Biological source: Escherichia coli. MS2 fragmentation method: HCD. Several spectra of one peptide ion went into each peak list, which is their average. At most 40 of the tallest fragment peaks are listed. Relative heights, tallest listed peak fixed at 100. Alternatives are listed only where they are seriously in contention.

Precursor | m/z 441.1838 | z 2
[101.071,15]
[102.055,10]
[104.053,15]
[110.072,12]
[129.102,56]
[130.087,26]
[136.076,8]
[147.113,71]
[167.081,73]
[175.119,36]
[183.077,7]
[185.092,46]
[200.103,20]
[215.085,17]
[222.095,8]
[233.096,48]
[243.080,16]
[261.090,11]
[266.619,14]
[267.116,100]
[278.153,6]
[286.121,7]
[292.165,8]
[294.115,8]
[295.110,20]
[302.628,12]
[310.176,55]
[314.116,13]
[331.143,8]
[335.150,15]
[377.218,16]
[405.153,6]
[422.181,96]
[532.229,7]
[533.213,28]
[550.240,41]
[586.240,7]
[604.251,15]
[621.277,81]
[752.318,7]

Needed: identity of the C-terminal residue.
The residue is arginine (R).

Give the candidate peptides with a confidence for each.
{"EMAQSC[Carbamidomethyl]R": "confident, 99%"}

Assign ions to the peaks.
175.119 = y(1) | 335.150 = y(2) | 422.181 = y(3) | 550.240 = y(4) | 621.277 = y(5) | 752.318 = y(6) | 261.090 = b(2) | 405.153 = y(3)-NH3 | 532.229 = y(4)-H2O | 533.213 = y(4)-NH3 | 266.619 = y(4)-H2O++ | 604.251 = y(5)-NH3 | 302.628 = y(5)-NH3++ | 243.080 = b(2)-H2O | 314.116 = b(3)-H2O | 102.055 = a(1) | 233.096 = a(2) | 200.103 = int(AQ) | 331.143 = int(MAQ) | 101.071 = imm(Q) | 104.053 = imm(M)

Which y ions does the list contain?
y1, y2, y3, y4, y5 and y6.

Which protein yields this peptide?
Glutamate--tRNA ligase (gltX, P04805), residues 356 to 362.